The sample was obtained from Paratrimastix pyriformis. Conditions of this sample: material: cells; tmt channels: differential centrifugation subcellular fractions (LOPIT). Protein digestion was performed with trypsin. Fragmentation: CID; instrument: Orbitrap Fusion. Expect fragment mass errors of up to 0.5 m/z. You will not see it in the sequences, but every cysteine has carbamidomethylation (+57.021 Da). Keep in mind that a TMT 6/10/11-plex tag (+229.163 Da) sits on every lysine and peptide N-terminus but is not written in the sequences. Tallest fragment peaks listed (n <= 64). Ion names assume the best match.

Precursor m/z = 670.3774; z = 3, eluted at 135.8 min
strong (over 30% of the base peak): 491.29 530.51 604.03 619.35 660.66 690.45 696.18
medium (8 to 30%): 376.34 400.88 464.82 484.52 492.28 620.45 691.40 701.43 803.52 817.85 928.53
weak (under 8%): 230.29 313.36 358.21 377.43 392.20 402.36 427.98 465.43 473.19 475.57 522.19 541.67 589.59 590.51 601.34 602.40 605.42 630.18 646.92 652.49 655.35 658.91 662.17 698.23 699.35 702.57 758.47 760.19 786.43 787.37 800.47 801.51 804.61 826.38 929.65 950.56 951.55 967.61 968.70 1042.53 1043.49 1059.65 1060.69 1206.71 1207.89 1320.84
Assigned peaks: 376.34 [y1 +K], 491.29 [y2 +D], 619.35 [y3 +Q], 690.45 [y4 +A], 803.52 [y5 +I], 402.36 [y5++], 950.56 [y6 +F], 605.42 [y8++ +QM], 701.43 [b5], 800.47 [b6 +V], 400.88 [b6++], 928.53 [b7 +Q], 464.82 [b7++], 1059.65 [b8 +M], 530.51 [b8++], 1206.71 [b9 +F], 604.03 [b9++], 660.66 [b10++ +I], 696.18 [b11++ +A], 760.19 [b12++ +Q], 817.85 [b13++ +D], 601.34 [y3-H2O], 1042.53 [b8-NH3], 377.43 [y1 13C], 492.28 [y2 13C], 620.45 [y3 13C], 691.40 [y4 13C], 702.57 [b5 13C], 801.51 [b6 13C], 804.61 [y5 13C], 929.65 [b7 13C], 951.55 [y6 13C], 1060.69 [b8 13C]
Possible peptides:
- VAETAVQMFIAQDK (prob. 99%)
Explained intensity: 86%
Protein: Eukaryotic peptide chain release factor subunit 1 (PAPYR_376, A0ABQ8UVJ1)
Organism: Paratrimastix pyriformis
Precursor neutral mass: 2008.110 Da
Order not fixed by the main ion series: V1-A5